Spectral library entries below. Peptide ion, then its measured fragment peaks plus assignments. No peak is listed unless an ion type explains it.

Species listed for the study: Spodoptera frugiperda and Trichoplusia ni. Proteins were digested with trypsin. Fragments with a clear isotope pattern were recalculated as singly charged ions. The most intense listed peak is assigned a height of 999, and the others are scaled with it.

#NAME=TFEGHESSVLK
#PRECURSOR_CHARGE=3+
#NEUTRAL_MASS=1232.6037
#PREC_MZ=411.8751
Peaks
120.081 493 "immonium F"
129.103 375 "y1-H2O+"
130.087 310 "y1-NH3+"
147.113 500 "y1+"
167.093 30 "internal-GH-CO"
195.087 89 "internal-GH"
221.129 999 "a2+"
242.187 34 "y2-H2O+"
249.122 208 "b2+"
260.198 291 "y2+"
267.110 95 "internal-HE"
277.121 70 "internal-FE"
306.121 96 "internal-EGH-H2O"
324.130 147 "internal-EGH"
453.174 41 "internal-EGHE"
471.203 33 "internal-FEGH"
493.254 119 "y9++"
533.324 132 "y5+"
662.375 338 "y6+"
799.428 285 "y7+"
856.453 392 "y8+"
967.485 399 "y9-H2O+"
1132.570 129 "y10+"
Assignment confidence: 99%